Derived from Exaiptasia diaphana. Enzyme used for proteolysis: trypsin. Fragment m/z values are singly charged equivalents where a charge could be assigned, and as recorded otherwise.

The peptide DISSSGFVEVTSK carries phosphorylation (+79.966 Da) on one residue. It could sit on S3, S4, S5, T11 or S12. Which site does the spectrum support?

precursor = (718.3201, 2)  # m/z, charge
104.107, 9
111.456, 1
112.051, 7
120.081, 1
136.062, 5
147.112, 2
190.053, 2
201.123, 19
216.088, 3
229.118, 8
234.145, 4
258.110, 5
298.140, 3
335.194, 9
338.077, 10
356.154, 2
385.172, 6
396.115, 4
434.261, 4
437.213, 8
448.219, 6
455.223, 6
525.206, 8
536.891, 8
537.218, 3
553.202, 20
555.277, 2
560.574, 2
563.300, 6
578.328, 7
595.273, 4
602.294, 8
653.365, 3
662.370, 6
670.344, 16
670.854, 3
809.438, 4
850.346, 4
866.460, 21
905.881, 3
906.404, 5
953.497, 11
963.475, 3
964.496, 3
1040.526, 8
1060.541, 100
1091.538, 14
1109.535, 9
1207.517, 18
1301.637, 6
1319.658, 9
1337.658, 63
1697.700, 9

The evidence from b3 at 396.115 and y10 at 1040.526 fits S3 and not S4. The site that agrees with b3 at 396.115, y9 at 953.497 and y10 at 1040.526 is S3 and not S5. The evidence from y3 at 335.194, y8 at 866.460 and y9 at 953.497 fits S3 and not T11. The peptide is DIS[Phospho]SSGFVEVTSK; the site is S3.

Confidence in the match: 99%
Ions assigned:
120.081 imm(F)
147.112 y1
201.123 a2
229.118 b2
234.145 y2
298.140 b3-H3PO4
335.194 y3
385.172 b4-H3PO4
396.115 b3
434.261 y4
555.277 y11-H3PO4++
563.300 y5
662.370 y6
809.438 y7
866.460 y8
953.497 y9
1040.526 y10
1109.535 y11-H3PO4
1207.517 y11